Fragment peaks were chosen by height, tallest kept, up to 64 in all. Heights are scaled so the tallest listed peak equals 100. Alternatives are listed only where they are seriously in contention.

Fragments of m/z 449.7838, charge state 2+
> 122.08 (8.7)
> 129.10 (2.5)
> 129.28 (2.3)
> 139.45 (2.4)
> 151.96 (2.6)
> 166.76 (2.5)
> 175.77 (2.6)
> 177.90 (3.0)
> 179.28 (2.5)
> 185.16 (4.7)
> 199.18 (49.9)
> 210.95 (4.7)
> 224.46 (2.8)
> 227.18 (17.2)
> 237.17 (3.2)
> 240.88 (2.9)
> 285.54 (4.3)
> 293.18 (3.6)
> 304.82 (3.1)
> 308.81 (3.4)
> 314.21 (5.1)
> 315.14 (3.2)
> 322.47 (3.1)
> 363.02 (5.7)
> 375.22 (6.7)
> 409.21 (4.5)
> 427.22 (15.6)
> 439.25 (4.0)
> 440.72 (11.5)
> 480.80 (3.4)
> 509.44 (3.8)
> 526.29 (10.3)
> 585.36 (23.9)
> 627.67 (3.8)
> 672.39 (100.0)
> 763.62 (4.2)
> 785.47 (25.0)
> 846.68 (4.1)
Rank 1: LLSPLEVK [probable]
Modifications: none
Monoisotopic mass: 897.5535 Da
Error: -0.5 ppm
Explained intensity: 69%
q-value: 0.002
Observed mass: 897.553 Da
Peaks accounted for:
> 122.08 (8.7) [?]
> 129.10 (2.5) [y1-H2O]
> 129.28 (2.3) [?]
> 139.45 (2.4) [?]
> 151.96 (2.6) [?]
> 166.76 (2.5) [?]
> 175.77 (2.6) [?]
> 177.90 (3.0) [?]
> 179.28 (2.5) [?]
> 185.16 (4.7) [?]
> 199.18 (49.9) [a2]
> 210.95 (4.7) [?]
> 224.46 (2.8) [?]
> 227.18 (17.2) [b2]
> 237.17 (3.2) [?]
> 240.88 (2.9) [?]
> 285.54 (4.3) [?]
> 293.18 (3.6) [y5++]
> 304.82 (3.1) [?]
> 308.81 (3.4) [?]
> 314.21 (5.1) [b3]
> 315.14 (3.2) [?]
> 322.47 (3.1) [?]
> 363.02 (5.7) [?]
> 375.22 (6.7) [y3]
> 409.21 (4.5) [?]
> 427.22 (15.6) [int(SPLE)]
> 439.25 (4.0) [int(PLEV)]
> 440.72 (11.5) [?]
> 480.80 (3.4) [?]
> 509.44 (3.8) [?]
> 526.29 (10.3) [?]
> 585.36 (23.9) [y5]
> 627.67 (3.8) [?]
> 672.39 (100.0) [y6]
> 763.62 (4.2) [?]
> 785.47 (25.0) [y7]
> 846.68 (4.1) [?]

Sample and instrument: Sample organism: Arabidopsis thaliana. The sample: strain: Col-0; extract: anti-YFP co-immunoprecipitate. enzyme=trypsin. Source instrument: Q Exactive. Multiply charged fragments may be listed at their singly charged m/z, since the data were charge-deconvoluted.